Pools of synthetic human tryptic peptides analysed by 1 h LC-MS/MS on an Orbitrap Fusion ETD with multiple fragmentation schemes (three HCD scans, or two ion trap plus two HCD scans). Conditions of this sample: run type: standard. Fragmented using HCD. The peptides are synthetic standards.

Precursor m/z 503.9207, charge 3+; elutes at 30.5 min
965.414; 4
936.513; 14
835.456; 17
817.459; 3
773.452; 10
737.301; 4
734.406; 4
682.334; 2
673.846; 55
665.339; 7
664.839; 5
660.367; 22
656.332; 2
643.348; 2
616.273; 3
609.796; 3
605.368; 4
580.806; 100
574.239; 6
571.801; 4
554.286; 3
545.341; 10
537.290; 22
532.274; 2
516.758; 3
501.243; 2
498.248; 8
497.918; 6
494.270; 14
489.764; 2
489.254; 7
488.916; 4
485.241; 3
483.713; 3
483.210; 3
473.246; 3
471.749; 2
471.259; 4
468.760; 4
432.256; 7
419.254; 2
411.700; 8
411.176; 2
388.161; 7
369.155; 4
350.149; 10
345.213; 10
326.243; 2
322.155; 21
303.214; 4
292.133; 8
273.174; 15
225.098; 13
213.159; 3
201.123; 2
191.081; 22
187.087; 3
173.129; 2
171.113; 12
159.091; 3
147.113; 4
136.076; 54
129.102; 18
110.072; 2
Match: YWSHYIDIERK (confidence 99%)
PTMs: none
Elemental formula: C71H100N18O19
Theoretical neutral mass: 1508.7412 Da
Share of listed intensity explained: 74%
Observed mass: 1508.740 Da
Stretches of unproven order: none
Annotation: 110.072 immonium H; 129.102 y1-H2O; 136.076 immonium Y; 147.113 y1; 159.091 immonium W; 225.098 int. SH; 273.174 y4²⁺; 303.214 y2; 322.155 a2; 350.149 b2; 369.155 b5²⁺; 388.161 int. SHY; 411.176 int. WSH; 432.256 y3; 468.760 y7²⁺; 483.210 b7²⁺; 483.713 b7²⁺+i; 497.918 parent-H2O³⁺; 498.248 parent-NH3³⁺; 501.243 int. SHYI; 537.290 y8²⁺; 545.341 y4; 571.801 y9-H2O²⁺; 574.239 b4; 580.806 y9²⁺; 660.367 y5; 664.839 y10-H2O²⁺; 665.339 y10-NH3²⁺; 673.846 y10²⁺; 737.301 b5; 773.452 y6; 936.513 y7; 965.414 b7